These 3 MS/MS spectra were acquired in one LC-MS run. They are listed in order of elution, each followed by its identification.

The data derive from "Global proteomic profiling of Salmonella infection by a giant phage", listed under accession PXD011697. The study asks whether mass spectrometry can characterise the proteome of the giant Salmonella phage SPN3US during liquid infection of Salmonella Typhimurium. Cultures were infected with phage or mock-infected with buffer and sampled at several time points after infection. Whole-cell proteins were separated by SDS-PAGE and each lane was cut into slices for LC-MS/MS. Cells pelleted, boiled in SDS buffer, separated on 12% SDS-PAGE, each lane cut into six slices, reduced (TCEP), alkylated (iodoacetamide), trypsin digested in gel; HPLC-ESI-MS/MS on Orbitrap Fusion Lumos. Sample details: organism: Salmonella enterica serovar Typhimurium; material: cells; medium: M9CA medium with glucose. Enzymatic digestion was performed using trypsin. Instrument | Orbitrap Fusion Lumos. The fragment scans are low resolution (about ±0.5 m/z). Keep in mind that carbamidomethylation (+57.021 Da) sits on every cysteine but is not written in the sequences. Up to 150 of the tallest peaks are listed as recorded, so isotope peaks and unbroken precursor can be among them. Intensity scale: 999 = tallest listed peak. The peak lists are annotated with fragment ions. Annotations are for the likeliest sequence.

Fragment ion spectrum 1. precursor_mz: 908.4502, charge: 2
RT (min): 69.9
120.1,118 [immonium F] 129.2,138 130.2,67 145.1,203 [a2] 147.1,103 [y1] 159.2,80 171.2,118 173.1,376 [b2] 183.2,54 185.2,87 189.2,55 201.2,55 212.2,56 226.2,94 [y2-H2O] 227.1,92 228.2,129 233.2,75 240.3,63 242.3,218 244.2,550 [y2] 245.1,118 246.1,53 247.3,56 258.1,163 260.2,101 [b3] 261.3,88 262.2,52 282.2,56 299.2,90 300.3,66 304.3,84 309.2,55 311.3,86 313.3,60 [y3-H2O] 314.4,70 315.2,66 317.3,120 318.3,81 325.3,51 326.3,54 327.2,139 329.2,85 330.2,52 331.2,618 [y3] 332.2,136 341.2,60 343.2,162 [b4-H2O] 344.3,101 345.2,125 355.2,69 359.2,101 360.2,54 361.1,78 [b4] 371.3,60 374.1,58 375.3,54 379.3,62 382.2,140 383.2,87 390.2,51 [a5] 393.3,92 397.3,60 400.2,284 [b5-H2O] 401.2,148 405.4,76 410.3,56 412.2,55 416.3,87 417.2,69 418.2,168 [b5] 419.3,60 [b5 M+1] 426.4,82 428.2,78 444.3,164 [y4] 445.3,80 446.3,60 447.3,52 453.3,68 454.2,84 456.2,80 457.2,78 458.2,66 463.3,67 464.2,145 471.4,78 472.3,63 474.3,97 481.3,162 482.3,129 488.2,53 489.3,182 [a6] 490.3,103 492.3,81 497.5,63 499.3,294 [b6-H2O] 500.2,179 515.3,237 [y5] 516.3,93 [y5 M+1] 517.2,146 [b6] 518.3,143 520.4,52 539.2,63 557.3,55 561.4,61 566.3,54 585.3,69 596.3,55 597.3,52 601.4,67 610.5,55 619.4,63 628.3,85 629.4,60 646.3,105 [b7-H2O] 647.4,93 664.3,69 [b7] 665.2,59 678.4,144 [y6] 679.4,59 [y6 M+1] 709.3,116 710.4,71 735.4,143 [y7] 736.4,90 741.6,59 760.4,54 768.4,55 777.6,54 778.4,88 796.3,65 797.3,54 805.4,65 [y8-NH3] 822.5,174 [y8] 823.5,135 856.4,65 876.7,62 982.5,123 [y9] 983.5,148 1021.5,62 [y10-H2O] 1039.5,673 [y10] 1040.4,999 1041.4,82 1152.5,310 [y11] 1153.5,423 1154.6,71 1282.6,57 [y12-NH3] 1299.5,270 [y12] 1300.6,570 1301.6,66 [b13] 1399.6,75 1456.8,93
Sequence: TASTGVFLGCSGYALSPK 99%
Calculated monoisotopic mass: 1814.8873 Da; Cleavages seen: 16 of 17

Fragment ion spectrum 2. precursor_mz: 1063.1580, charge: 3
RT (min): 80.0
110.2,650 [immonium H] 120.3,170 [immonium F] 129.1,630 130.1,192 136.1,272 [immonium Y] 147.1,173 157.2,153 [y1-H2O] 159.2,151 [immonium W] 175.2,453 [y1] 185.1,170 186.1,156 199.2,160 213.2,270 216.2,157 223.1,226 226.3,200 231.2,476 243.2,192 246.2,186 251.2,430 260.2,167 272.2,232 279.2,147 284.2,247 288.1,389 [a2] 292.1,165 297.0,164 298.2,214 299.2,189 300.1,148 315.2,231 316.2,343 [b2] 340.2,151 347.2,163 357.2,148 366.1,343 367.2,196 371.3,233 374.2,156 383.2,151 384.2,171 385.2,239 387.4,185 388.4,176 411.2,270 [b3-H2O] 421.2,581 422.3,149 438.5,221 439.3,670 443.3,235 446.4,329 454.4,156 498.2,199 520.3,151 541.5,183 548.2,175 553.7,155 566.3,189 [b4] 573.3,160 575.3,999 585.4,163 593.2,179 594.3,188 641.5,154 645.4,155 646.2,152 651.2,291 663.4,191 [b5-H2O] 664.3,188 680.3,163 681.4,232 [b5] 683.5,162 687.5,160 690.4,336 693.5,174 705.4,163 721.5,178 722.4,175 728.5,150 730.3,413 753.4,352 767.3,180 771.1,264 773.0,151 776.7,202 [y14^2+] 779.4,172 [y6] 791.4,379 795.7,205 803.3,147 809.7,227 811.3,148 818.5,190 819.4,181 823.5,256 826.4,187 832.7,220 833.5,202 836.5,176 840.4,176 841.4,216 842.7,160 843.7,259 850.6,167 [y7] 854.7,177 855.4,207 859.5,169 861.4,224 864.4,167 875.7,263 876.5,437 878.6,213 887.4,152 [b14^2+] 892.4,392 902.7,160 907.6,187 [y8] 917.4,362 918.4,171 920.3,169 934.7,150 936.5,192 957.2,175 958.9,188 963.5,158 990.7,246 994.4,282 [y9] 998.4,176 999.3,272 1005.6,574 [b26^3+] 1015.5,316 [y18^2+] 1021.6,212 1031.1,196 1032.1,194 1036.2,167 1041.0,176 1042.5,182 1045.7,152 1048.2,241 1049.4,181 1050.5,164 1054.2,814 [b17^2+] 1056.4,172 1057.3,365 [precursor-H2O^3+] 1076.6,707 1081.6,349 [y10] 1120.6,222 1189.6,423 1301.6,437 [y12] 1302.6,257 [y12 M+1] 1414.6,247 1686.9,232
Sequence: EWLHDSQM(+15.99)DLHDIHIGYSSGAFSLQER 98%
Calculated monoisotopic mass: 3186.4465 Da; Cleavages seen: 13 of 26

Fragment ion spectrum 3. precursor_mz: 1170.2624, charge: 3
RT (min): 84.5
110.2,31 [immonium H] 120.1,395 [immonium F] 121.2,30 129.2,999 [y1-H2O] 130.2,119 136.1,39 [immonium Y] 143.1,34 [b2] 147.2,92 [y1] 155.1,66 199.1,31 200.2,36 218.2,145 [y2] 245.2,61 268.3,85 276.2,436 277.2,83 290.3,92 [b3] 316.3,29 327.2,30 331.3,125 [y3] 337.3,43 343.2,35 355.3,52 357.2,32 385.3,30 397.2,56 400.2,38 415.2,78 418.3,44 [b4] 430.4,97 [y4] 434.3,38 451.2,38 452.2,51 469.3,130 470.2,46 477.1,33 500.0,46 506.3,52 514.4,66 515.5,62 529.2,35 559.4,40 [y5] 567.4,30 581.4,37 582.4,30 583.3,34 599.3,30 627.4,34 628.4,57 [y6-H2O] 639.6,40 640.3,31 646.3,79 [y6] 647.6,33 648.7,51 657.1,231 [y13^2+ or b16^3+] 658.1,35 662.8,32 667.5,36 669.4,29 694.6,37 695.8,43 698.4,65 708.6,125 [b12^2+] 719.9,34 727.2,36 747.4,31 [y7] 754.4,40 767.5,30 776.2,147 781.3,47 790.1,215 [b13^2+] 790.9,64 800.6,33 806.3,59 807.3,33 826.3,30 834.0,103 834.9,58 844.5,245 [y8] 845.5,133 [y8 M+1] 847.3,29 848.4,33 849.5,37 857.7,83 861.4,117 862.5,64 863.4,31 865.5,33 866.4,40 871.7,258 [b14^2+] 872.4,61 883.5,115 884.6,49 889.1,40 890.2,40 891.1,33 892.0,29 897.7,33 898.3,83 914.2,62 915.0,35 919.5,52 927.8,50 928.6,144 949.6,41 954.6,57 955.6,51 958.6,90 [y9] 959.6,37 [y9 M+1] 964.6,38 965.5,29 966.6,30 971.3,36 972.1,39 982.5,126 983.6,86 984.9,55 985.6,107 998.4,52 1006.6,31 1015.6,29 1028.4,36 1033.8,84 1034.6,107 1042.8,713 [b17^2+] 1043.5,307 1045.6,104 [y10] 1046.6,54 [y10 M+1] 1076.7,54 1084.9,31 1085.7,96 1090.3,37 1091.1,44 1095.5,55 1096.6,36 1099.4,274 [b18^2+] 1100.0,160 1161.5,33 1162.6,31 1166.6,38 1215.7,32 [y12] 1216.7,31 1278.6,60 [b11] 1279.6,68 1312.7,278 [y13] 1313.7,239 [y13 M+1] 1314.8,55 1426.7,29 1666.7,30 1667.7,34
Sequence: AAFKPTYDRLDHYYLNDIPGLSNPTSEVLAK 99%
Calculated monoisotopic mass: 3507.7674 Da; Cleavages seen: 20 of 30